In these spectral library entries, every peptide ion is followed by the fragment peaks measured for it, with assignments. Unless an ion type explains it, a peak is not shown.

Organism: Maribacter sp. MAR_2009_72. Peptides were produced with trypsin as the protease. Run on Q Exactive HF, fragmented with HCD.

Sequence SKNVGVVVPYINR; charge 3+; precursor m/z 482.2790
136.0755;0.231 = Imm-Y
175.1188;0.329 = y1
331.6842;0.238 = y5^2+
370.2075;0.079 = int. NVGV
402.2449;0.111 = y3
565.3077;0.184 = y4
585.3356;0.268 = b6
662.3605;1.000 = y5
684.4034;0.268 = b7
P(correct): 99%

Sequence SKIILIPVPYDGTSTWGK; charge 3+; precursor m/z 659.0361
136.0760;0.106 = Imm-Y
169.1335;0.274 = int. PV-CO
183.1492;0.195 = int. IP-CO
197.1286;0.112 = int. PV
204.1343;0.108 = y2
211.1436;0.139 = int. IP
227.1751;0.124 = int. II
233.1286;0.462 = int. PY-CO
261.1236;0.156 = int. PY
329.2193;0.114 = b3
340.2593;0.120 = int. IIL
376.1505;0.175 = int. PYD
383.2646;0.162 = b7^2+
390.2119;0.124 = y3
442.3035;0.183 = b4
547.2520;0.102 = y10-H2O^2+
555.3865;0.473 = b5
556.2567;0.643 = y10^2+
578.2928;0.110 = y5
640.4767;0.106 = a6
668.4703;1.000 = b6
736.3604;0.348 = y7
833.3851;0.105 = y8-H2O
851.3890;0.586 = y8
864.5906;0.272 = b8
1014.4526;0.419 = y9
1111.5046;0.952 = y10
P(correct): 99%

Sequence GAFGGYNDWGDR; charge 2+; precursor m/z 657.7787
101.0713;0.069 = a2
120.0809;1.000 = Imm-F
129.0659;0.042 = b2
136.0757;0.125 = Imm-Y
175.1190;0.142 = y1
177.1021;0.039 = int. FG-CO
205.0972;0.089 = int. FG
258.1243;0.025 = b3-H2O
262.1183;0.076 = int. FGG
276.1343;0.039 = b3
278.1141;0.019 = int. YN
305.1606;0.021 = a4
333.1539;0.026 = b4
347.1676;0.125 = y3
533.2466;0.275 = y4
593.7515;0.026 = y10^2+
648.2717;0.096 = y5
745.2893;0.029 = y6-NH3
762.3152;0.213 = y6
925.3774;0.109 = y7
982.3992;0.214 = y8
1022.3987;0.028 = y9-NH3
1039.4220;0.419 = y9
1186.4879;0.044 = y10
P(correct): 99%

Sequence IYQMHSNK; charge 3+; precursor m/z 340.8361
84.0811;0.116 = Imm-K-NH3
86.0968;1.000 = Imm-L/I
104.0533;0.018 = Imm-M
110.0714;0.053 = Imm-H
129.1023;0.162 = y1-H2O
130.0865;0.043 = y1-NH3
136.0756;0.699 = Imm-Y
147.1124;0.066 = y1
244.1297;0.016 = y2-NH3
249.1606;0.059 = a2
261.1567;0.046 = y2
269.1074;0.052 = int. MH
292.1299;0.112 = int. YQ
308.6458;0.021 = y5^2+
348.1874;0.103 = y3
363.6723;0.071 = y6-H2O^2+
364.1648;0.113 = y6-NH3^2+
372.6785;0.022 = y6^2+
454.2074;0.054 = y7^2+
467.2356;0.031 = y4-H2O
485.2432;0.083 = y4
616.2859;0.150 = y5
726.3231;0.016 = y6-H2O
727.3212;0.028 = y6-NH3
744.3369;0.029 = y6
P(correct): 99%

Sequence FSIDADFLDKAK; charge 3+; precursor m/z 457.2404
120.0810;1.000 = Imm-F
129.1024;0.312 = y1-H2O
130.0865;0.120 = y1-NH3
147.1127;0.210 = y1
201.1235;0.151 = y2-NH3
207.1124;0.131 = a2
218.1502;0.110 = y2
229.1181;0.081 = int. ID
235.1087;0.070 = b2
244.1294;0.054 = int. DK
302.0982;0.060 = int. DAD
461.2696;0.075 = y4
574.3516;0.082 = y5
721.4221;0.082 = y6
836.4534;0.060 = y7
907.4932;0.058 = y8
1022.5109;0.108 = y9
P(correct): 99%

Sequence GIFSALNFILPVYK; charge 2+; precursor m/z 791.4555
120.0810;0.577 = Imm-F
129.1024;0.076 = y1-H2O
136.0758;0.043 = Imm-Y
143.1179;0.201 = a2
147.1126;0.083 = y1
169.1335;0.053 = int. PV-CO
171.1130;0.106 = b2
197.1284;0.124 = int. PV
200.1393;0.077 = int. LN-CO
207.1122;0.038 = int. FS-CO
217.0973;0.079 = int. FS-H2O
228.1345;0.080 = int. LN
235.1072;0.073 = int. FS
262.1183;0.049 = int. NF
288.1347;0.114 = int. FSA-H2O
292.1650;0.052 = y2-H2O
306.1439;0.041 = int. FSA
310.1763;0.315 = y2
318.1816;0.070 = b3
360.1924;0.101 = int. PVY
375.2034;0.150 = int. LNF
387.2016;0.043 = b4-H2O
448.2556;0.051 = a5
458.2389;0.082 = b5-H2O
476.2500;0.054 = b5
506.2975;1.000 = y4
619.3816;0.263 = y5
686.3533;0.039 = b7-NH3
732.4655;0.151 = y6
879.5342;0.145 = y7
993.5767;0.211 = y8
1106.6604;0.135 = y9
1177.7041;0.072 = y10
1264.7263;0.078 = y11
P(correct): 99%